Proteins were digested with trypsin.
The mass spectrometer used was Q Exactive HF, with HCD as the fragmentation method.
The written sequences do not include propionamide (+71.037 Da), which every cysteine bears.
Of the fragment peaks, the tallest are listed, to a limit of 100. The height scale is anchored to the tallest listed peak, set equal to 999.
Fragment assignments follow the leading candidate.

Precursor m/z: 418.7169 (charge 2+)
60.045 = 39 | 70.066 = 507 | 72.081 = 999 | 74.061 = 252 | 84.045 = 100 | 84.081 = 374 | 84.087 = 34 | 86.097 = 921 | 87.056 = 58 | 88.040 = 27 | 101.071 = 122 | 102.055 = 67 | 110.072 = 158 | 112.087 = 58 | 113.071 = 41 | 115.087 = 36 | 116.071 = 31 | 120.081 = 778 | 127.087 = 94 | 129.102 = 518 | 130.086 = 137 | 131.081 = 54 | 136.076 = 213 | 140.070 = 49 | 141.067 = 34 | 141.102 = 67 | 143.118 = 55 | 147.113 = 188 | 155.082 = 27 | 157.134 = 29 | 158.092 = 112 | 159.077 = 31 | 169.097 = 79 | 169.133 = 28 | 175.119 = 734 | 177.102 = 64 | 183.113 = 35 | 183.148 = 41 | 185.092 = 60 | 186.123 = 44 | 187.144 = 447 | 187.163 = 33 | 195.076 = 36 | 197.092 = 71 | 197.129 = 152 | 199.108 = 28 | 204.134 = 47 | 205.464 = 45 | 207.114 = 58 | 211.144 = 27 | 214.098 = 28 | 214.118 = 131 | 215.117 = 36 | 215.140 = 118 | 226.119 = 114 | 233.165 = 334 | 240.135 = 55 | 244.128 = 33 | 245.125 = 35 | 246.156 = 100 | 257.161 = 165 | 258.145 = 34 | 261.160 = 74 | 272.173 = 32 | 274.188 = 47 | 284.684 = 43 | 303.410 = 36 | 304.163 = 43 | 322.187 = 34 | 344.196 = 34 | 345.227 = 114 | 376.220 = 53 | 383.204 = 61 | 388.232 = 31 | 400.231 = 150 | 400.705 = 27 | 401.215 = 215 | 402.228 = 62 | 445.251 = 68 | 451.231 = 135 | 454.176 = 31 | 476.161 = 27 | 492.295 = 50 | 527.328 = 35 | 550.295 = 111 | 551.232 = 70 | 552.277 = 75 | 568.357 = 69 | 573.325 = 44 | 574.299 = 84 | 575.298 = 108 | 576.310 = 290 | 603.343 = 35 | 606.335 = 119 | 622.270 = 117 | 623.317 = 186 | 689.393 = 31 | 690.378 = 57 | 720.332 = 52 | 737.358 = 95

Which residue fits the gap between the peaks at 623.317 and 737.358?
The residue mass of asparagine (N) is 114.043, which matches the gap of 114.041.

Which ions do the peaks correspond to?
175.119 is y1+ +R, 304.163 is y2+ +E, 451.231 is y3+ +F, 552.277 is y4+ +T, 623.317 is y5+ +A, 737.358 is y6+ +N, 214.118 is b2+ +VN, 158.092 is y1-NH3+, 720.332 is y6-NH3+, 197.092 is b2-NH3+, 186.123 is a2+, 257.161 is a3+, 72.081 is immonium V, 74.061 is immonium T, 84.045 is immonium E-H2O, 87.056 is immonium N, 102.055 is immonium E, 112.087 is immonium R-NH3, 120.081 is immonium F

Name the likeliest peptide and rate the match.
VNATFER [almost certain]

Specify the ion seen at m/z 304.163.
That's y2+ at m/z 304.163, in other words the last 2 residues (ER), charge 1+.